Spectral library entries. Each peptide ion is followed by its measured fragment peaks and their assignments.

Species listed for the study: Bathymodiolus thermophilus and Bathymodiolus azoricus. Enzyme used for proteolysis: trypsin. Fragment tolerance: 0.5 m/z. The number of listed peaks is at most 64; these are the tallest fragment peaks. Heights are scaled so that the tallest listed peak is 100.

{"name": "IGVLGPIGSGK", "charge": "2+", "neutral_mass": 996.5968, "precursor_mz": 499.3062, "peaks": [[185.19, 2], [225.21, 10], [270.12, 19, "b3"], [327.20, 3], [338.20, 2], [348.22, 7, "y4"], [355.33, 21, "a4"], [364.96, 2], [383.19, 16, "b4"], [406.49, 7], [411.57, 2], [412.32, 7], [414.35, 8], [415.02, 2], [421.23, 2], [422.11, 3], [424.53, 4], [427.91, 4], [438.82, 7], [440.20, 13, "b5"], [441.45, 6], [450.90, 2], [468.74, 3], [469.86, 4], [471.51, 3], [472.66, 3], [476.82, 3], [477.66, 4], [478.68, 7], [480.34, 5], [481.02, 26], [482.12, 5], [483.47, 2], [484.65, 7], [485.43, 3], [486.69, 6], [487.64, 8], [488.87, 4], [489.69, 19], [490.48, 27, "prec-H2O++"], [491.39, 2], [492.43, 6], [558.38, 34, "y6"], [593.94, 2], [597.06, 2], [615.36, 100, "y7"], [616.45, 14, "y7 M+1"], [626.06, 3], [628.23, 2], [630.92, 3], [632.88, 2], [640.50, 5], [641.75, 3], [645.42, 2], [650.32, 8, "b7"], [654.35, 2], [656.38, 7], [657.08, 4], [660.99, 11], [661.79, 6], [728.43, 56, "y8"], [729.67, 7], [827.40, 7, "y9"], [884.51, 8, "y10"]]}
Confidence in the match: 99%

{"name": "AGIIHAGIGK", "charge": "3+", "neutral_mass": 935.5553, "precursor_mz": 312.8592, "peaks": [[101.04, 1], [129.11, 6], [197.12, 1], [242.07, 3, "b3"], [246.72, 3, "b5++"], [256.00, 10], [268.29, 1], [270.32, 8, "y8+++"], [284.01, 1], [289.26, 1], [291.83, 8, "y6++"], [295.18, 2], [303.37, 2], [307.31, 2], [330.90, 1], [348.45, 53, "y7++"], [374.33, 2], [395.88, 1], [404.94, 80, "y8++"], [433.48, 100, "y9++"], [445.46, 3, "y5"], [582.31, 4, "y6"]]}
Confidence in the match: 99%

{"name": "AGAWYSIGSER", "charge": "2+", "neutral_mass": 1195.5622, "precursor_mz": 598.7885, "peaks": [[358.24, 15, "a4"], [386.16, 18, "b4"], [391.26, 26, "y3"], [424.07, 22], [448.29, 53, "y4"], [485.02, 8], [492.45, 10], [499.42, 22, "y8++"], [506.97, 28], [512.06, 8], [514.73, 12], [521.37, 13], [535.23, 14], [541.24, 13], [542.23, 13], [545.15, 24], [546.37, 8], [549.33, 38, "b5"], [550.72, 16], [555.21, 9], [559.09, 11], [561.38, 20, "y5"], [563.56, 14, "y10++"], [565.64, 10], [566.66, 14], [568.40, 11], [576.81, 15], [577.42, 10], [578.41, 10], [580.64, 33], [581.63, 33], [583.94, 11], [586.08, 17], [586.96, 16], [589.24, 42], [590.02, 100, "prec-H2O++"], [591.34, 14], [592.17, 18], [648.38, 79, "y6"], [649.46, 8, "y6 M+1"], [658.70, 8], [668.12, 13], [675.18, 27], [676.26, 17], [704.42, 17], [730.62, 12], [731.39, 20, "b7-H2O"], [740.36, 9], [749.38, 12, "b7"], [754.88, 12], [758.22, 16], [761.12, 11], [783.51, 8], [788.43, 9, "b8-H2O"], [806.42, 9, "b8"], [810.83, 12], [811.48, 87, "y7"], [819.60, 15], [823.78, 8], [838.81, 9], [848.12, 23], [997.59, 16, "y8"], [1012.67, 9], [1050.57, 17, "y9-H2O"]]}
Confidence in the match: 99%